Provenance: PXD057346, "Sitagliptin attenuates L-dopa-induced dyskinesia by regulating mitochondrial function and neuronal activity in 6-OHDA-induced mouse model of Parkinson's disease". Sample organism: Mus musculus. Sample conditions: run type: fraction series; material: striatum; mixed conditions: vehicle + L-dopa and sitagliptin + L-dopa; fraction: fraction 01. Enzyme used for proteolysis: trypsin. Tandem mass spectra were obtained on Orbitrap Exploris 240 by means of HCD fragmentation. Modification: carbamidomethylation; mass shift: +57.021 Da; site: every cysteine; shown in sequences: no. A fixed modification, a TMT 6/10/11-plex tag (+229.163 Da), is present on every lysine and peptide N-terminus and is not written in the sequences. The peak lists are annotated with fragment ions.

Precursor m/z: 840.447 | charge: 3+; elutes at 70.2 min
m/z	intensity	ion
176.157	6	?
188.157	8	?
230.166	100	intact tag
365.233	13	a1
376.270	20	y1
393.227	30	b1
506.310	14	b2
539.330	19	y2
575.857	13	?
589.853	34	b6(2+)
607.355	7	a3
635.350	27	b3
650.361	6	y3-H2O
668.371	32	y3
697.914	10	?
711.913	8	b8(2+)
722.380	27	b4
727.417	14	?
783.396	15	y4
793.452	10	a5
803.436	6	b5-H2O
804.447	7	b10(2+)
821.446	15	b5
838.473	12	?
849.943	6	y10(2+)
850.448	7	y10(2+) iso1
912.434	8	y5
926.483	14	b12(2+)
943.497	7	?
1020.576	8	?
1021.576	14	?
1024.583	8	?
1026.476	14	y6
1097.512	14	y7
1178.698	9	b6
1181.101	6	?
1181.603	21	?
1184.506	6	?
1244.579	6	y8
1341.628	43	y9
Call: YLESVKPFANEDEYK
Confidence in the match: 99%
Close rivals: none in contention
Formula: C108[13C]12H182N21[15N]3O34
Share of listed intensity explained: 80%
Bond coverage: 14 of 14
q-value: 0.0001
Protein: Peroxisomal carnitine O-octanoyltransferase (Crot, Q9DC50)
Position in protein: 35-49
Residues whose order the peaks leave open: none